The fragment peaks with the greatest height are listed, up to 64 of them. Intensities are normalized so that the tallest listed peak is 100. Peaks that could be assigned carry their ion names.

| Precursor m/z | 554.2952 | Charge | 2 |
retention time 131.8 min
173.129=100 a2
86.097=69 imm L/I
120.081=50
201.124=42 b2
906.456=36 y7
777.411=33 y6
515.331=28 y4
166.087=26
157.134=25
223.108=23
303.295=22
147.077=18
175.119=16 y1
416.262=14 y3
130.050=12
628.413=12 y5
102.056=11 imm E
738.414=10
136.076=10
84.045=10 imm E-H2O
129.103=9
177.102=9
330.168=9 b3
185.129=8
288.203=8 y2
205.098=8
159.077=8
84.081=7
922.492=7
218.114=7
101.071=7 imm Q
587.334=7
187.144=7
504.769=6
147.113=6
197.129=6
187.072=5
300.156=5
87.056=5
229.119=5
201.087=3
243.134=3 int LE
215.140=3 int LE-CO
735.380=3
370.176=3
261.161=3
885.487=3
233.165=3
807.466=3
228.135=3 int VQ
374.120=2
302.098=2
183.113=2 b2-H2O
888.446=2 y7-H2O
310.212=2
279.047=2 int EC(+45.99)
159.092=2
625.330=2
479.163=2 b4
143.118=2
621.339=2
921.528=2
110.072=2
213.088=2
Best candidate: SLEC(+45.99)IVQLR selected as M+1 - high, 90%
Modifications: methylthio (MMTS) blocking on C4; Formula: C46H83N13O14S2; Theoretical neutral mass: 1105.5624 Da; Backbone bonds with an ion: 7 of 8; Measured neutral mass: 1106.576 Da (M+1 peak); Residues whose order the peaks leave open: S1-L2

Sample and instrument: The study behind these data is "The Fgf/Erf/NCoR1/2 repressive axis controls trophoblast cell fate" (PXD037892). Sample: Mus musculus. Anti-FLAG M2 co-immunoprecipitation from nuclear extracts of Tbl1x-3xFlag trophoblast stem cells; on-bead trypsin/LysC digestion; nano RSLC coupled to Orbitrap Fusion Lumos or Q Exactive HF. Recorded for this sample: strain: TSGFP trophoblast stem cell line; material: trophoblast stem cells; genotype: Tbl1x-3xFlag overexpression; treatment: PD0325901; dose: 3 µM; extract: anti-FLAG co-immunoprecipitation of nuclear extract, on-bead digest; method: Q Exactive HF. The protein sample was treated with trypsin for digestion. These are HCD spectra.